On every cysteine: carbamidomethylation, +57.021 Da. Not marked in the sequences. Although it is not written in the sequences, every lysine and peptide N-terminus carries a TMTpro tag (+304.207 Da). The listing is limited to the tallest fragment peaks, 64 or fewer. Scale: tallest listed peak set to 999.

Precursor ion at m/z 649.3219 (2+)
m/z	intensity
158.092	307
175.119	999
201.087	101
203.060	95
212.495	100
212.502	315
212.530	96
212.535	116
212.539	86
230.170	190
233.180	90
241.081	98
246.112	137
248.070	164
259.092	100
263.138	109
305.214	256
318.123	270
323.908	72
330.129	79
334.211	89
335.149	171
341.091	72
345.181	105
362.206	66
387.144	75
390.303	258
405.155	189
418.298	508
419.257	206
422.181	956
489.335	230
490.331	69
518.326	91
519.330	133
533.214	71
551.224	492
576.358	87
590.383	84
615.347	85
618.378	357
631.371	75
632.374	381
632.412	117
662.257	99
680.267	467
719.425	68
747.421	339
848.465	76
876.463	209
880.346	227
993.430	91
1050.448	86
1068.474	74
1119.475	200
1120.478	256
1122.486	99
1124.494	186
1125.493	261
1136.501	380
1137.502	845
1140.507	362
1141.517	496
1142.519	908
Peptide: LAEEESCR
Estimated probability: 99%
PTMs: only the fixed ones
Calculated mass: 1296.6305 Da
Error: -0.9 ppm
From protein: Golgi apparatus protein 1 (Glg1, Q62638)
Observed mass: 1296.629 Da
Explained peaks: {"y1": 175.12, "y2": 335.15, "y3": 422.18, "y4": 551.22, "y5": 680.27, "y6 2+": 405.16, "y7": 880.35, "b1": 418.30, "b2": 489.34, "b3": 618.38, "b4": 747.42, "b5": 876.46, "y1-NH3": 158.09, "y2-NH3": 318.12, "y4-H2O": 533.21, "y5-H2O": 662.26, "a1": 390.30, "a3": 590.38, "a4": 719.43, "a5": 848.47, "AE internal": 201.09, "EE-H2O internal": 241.08, "SC internal": 248.07, "EE internal": 259.09, "AEE internal": 330.13, "intact tag": 305.21}

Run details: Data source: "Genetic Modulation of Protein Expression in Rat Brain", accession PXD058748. The analysed material came from Rattus norvegicus. Sample conditions: material: whole brain. Protein cleavage by trypsin. The mass spectrometer used was Orbitrap Fusion, with HCD as the fragmentation method.